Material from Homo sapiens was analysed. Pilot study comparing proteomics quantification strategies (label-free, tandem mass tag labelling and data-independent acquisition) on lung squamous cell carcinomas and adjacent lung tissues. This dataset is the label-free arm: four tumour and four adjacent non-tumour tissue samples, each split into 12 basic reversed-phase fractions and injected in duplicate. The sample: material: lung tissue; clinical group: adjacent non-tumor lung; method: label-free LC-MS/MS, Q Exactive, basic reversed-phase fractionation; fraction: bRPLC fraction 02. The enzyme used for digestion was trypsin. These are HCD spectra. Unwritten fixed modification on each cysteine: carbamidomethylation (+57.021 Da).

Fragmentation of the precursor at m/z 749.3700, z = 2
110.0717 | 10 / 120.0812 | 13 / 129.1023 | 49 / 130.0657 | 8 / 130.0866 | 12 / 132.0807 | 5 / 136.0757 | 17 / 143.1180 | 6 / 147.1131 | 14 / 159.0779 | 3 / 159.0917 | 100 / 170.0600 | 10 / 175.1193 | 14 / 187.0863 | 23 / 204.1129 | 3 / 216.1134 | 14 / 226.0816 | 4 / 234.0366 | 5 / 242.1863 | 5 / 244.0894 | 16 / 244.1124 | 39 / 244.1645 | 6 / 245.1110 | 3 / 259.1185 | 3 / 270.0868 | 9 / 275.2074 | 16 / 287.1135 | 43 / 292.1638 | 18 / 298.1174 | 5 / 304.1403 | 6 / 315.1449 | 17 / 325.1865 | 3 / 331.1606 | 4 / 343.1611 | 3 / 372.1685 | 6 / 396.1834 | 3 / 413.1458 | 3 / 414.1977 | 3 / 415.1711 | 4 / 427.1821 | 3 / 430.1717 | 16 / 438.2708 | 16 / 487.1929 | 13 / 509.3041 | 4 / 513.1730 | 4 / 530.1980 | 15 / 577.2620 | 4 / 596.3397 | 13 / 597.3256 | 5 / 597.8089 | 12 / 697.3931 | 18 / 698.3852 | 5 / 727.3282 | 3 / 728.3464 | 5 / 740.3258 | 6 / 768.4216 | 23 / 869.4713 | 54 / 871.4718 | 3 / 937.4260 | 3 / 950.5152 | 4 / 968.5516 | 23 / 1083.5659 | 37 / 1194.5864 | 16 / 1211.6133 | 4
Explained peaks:
m/z 147.1131: y1
m/z 275.2074: y2
m/z 438.2708: y3
m/z 509.3041: y4
m/z 596.3397: y5
m/z 697.3931: y6
m/z 768.4216: y7
m/z 869.4713: y8
m/z 1083.5659: y10
m/z 1211.6133: y11
m/z 287.1135: b2
m/z 415.1711: b3
m/z 530.1980: b4
m/z 129.1023: y1-H2O
m/z 130.0866: y1-NH3
m/z 1194.5864: y11-NH3
m/z 597.8089: y11-NH3++
m/z 513.1730: b4-NH3
m/z 259.1185: a2
m/z 159.0779: SA internal
m/z 292.1638: YK internal
m/z 315.1449: WQ internal
m/z 331.1606: ATSA internal
m/z 343.1611: QDV internal
m/z 430.1717: WQD internal
m/z 136.0757: imm(Y)
m/z 159.0917: imm(W)
Interpretation: (+43.01)-GWQDVTATSAYKK
Conf.: 0.99
Mods: carbamylation on the N-terminus | Calculated monoisotopic mass: 1496.7260 Da | Share of listed intensity explained: 64% | Protein: Tumor protein D52 (TPD52, P55327) | Taxon: Homo sapiens